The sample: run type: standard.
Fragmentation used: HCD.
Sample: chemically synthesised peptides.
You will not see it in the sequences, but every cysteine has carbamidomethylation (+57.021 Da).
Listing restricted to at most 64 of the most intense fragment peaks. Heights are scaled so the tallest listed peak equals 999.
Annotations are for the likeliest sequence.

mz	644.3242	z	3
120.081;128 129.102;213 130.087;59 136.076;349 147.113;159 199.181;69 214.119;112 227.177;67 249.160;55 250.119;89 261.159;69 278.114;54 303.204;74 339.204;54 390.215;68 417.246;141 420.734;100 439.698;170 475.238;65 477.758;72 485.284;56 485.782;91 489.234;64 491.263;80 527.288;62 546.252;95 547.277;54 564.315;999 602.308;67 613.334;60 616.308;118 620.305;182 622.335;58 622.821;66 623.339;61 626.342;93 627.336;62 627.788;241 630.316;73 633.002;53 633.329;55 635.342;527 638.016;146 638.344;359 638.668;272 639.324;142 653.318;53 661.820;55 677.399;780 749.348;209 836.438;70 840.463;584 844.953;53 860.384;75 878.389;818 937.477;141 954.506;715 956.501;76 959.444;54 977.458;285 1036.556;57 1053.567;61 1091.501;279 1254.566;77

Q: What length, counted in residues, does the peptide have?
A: Peptide length = 16 residues.

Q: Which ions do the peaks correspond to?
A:
147.113 y1
303.204 y3
417.246 y4
564.315 y5
677.399 y6
339.204 y6^2
840.463 y7
420.734 y7^2
954.506 y8
477.758 y8^2
1053.567 y9
527.288 y9^2
390.215 b3
491.263 b4
620.305 b5
749.348 b6
878.389 b7
439.698 b7^2
977.458 b8
489.234 b8^2
1091.501 b9
546.252 b9^2
1254.566 b10
627.788 b10^2
129.102 y1-H2O
130.087 y1-NH3
937.477 y8-NH3
1036.556 y9-NH3
860.384 b7-H2O
959.444 b8-H2O
214.119 internal VN
250.119 internal NY-CO
261.159 internal LF
278.114 internal NY
120.081 imm. F
136.076 imm. Y

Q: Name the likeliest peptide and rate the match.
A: KNFTEEEVNYLFNGVK [almost certain]

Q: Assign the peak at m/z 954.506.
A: It is y8 at m/z 954.506: the last 8 residues (NYLFNGVK), charge 1+.

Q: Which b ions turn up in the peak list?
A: b3, b4, b5, b6, b7, b8, b9 and b10.

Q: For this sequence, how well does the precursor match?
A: The error is +1.8 ppm relative to the theoretical m/z of 644.3230.